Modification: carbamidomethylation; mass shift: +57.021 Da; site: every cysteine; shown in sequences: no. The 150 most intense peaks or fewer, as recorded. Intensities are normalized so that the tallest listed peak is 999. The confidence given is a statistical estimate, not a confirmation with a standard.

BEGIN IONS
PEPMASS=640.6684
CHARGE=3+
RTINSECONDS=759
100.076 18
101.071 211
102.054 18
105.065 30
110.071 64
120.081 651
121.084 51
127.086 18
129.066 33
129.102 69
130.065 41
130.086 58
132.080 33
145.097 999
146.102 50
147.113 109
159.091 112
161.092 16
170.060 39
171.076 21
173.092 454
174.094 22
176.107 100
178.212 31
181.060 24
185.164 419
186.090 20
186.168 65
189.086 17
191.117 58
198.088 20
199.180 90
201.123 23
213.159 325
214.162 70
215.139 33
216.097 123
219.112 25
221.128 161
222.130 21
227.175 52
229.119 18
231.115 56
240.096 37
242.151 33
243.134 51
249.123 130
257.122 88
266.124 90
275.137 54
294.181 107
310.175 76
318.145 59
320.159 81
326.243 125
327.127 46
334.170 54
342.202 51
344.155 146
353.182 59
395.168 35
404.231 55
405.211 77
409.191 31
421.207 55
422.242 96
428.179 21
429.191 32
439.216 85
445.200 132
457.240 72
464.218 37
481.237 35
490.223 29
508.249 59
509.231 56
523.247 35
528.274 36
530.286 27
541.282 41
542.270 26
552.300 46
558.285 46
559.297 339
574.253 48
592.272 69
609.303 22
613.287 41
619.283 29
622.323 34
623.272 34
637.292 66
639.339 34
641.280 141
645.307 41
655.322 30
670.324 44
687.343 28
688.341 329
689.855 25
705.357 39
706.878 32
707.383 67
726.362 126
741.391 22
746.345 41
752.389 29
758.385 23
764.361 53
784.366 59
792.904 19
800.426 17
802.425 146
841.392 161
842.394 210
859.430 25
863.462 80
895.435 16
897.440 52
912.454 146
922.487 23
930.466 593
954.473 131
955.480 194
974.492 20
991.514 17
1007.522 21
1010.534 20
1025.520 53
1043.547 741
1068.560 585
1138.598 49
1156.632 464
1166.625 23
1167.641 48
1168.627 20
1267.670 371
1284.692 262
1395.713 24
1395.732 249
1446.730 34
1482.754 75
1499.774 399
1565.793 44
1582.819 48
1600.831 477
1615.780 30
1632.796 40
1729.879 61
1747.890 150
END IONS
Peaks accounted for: 147.113 is y1, 294.181 is y2, 422.242 is y3, 559.297 is y4, 688.341 is y5, 930.466 is y7, 1043.547 is y8, 1156.632 is y9, 1284.692 is y10, 706.878 is y11^2+, 1499.774 is y12, 1600.831 is y13, 1747.890 is y14, 173.092 is b2, 320.159 is b3, 421.207 is b4, 764.361 is b7, 129.102 is y1-H2O, 130.086 is y1-NH3, 404.231 is y3-H2O, 405.211 is y3-NH3, 542.270 is y4-NH3, 670.324 is y5-H2O, 912.454 is y7-H2O, 1267.670 is y10-NH3, 1395.732 is y11-NH3, 1482.754 is y12-NH3, 741.391 is y12-H2O^2+, 1582.819 is y13-H2O, 1729.879 is y14-H2O, 746.345 is b7-H2O, 859.430 is b8-H2O, 145.097 is a2, 161.092 is internal TS-CO, 171.076 is internal TS-H2O, 189.086 is internal TS, 191.117 is internal AF-CO, 198.088 is internal SQ-H2O, 199.180 is internal LL-CO, 215.139 is internal LE-CO, 216.097 is internal SQ, 219.112 is internal AF, 221.128 is internal FT-CO, 227.175 is internal LL, 231.115 is internal FT-H2O, 242.151 is internal QL, 243.134 is internal LE, 249.123 is internal FT, 257.122 is internal QQ, 266.124 is internal HQ, 344.155 is internal SQQ, 395.168 is internal EHQ, 445.200 is internal TSQQ, 457.240 is internal SQQL, 508.249 is internal LEHQ, 509.231 is internal ELEH, 101.071 is immonium Q, 102.054 is immonium E, 110.071 is immonium H, 120.081 is immonium F, 121.084 is immonium F M+1, 146.102 is a2 M+1, 174.094 is b2 M+1, 222.130 is internal FT-CO M+1
Proposed sequence: TAFTSQQLLELEHQFK
Conf.: very high, 99%
Modified residues: none; Elemental formula: C87H134N22O27; Calculated monoisotopic mass: 1918.9789 Da; Error: +2.3 ppm; Share of listed intensity explained: 64%; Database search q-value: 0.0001; Precursor neutral mass: 1918.983 Da; Residues the ladder does not order: T1-A2, E10-L11

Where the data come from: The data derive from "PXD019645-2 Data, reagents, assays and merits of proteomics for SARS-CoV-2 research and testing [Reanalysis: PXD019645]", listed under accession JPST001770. The enzyme used for digestion was trypsin. The mass spectrometer used for acquisition was Orbitrap Fusion Lumos.